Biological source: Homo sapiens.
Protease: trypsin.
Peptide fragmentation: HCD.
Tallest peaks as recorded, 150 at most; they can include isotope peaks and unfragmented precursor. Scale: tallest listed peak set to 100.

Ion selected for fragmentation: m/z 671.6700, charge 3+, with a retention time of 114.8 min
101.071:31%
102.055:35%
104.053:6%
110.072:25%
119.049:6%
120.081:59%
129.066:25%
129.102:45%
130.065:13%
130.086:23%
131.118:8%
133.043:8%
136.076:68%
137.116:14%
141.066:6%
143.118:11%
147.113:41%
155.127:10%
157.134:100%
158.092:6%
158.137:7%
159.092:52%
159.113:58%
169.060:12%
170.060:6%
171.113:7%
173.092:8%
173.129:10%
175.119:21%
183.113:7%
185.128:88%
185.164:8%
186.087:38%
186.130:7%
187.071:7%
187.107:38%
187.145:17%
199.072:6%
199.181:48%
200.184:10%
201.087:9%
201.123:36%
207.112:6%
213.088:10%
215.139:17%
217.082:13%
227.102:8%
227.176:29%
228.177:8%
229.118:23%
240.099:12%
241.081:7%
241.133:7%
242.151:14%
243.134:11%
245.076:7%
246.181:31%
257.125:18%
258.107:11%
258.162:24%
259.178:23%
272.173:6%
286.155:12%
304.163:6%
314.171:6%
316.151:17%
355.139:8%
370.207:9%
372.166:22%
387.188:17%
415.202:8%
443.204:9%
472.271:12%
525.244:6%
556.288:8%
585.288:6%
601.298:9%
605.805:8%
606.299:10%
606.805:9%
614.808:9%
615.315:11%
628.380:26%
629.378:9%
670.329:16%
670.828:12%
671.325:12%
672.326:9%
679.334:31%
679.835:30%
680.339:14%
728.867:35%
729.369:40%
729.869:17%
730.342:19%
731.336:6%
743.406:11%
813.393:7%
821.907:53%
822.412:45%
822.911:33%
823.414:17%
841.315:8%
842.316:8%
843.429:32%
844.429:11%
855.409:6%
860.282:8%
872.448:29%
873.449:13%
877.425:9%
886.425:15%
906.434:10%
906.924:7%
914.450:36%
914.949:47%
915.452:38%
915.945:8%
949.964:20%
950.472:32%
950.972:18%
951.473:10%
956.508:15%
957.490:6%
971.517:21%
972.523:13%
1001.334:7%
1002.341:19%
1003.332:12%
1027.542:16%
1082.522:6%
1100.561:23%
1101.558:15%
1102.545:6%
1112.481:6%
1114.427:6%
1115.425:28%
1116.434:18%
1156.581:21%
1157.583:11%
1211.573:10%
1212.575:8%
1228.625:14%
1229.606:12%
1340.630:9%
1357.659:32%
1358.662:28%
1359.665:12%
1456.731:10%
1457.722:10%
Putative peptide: LAGQWVEQEVEDRPEVK at M+1 85%
Modified residues: none
Bonds covered: 14 of 16
Source protein: Box C/D snoRNA protein 1 (ZNHIT6, Q9NWK9)
Protein's organism: Homo sapiens
Peak labels: 101.071 [immonium Q], 102.055 [immonium E], 129.102 [y1-H2O], 130.086 [y1-NH3], 147.113 [y1], 157.134 [a2], 158.137 [a2 isotope], 159.092 [immonium W], 185.128 [b2], 186.130 [b2 isotope], 242.151 [b3], 246.181 [y2], 257.125 [int(AGQ)], 370.207 [b4], 372.166 [int(GQW)], 443.204 [int(AGQW)], 556.288 [b5], 605.805 [y10-H2O^2], 606.299 [y10-NH3^2], 606.805 [y10-NH3^2 isotope], 614.808 [y10^2], 615.315 [y10^2 isotope], 628.380 [y5], 629.378 [y5 isotope], 679.334 [y11^2], 679.835 [y11^2 isotope], 680.339 [y11^2 2nd isotope], 728.867 [y12^2], 729.369 [y12^2 isotope], 729.869 [y12^2 2nd isotope], 743.406 [y6], 813.393 [y13-NH3^2], 821.907 [y13^2], 822.412 [y13^2 isotope], 822.911 [y13^2 2nd isotope], 823.414 [y13^2 3rd isotope], 872.448 [y7], 873.449 [y7 isotope], 877.425 [y14-NH3^2], 914.450 [y15^2], 914.949 [y15^2 isotope], 915.452 [y15^2 2nd isotope], 915.945 [y15^2 3rd isotope], 949.964 [y16^2], 950.472 [y16^2 isotope], 950.972 [y16^2 2nd isotope], 951.473 [y16^2 3rd isotope], 971.517 [y8], 972.523 [y8 isotope], 1100.561 [y9], 1101.558 [y9 isotope], 1228.625 [y10], 1340.630 [y11-NH3], 1357.659 [y11], 1358.662 [y11 isotope], 1359.665 [y11 2nd isotope], 1456.731 [y12], 1457.722 [y12 isotope]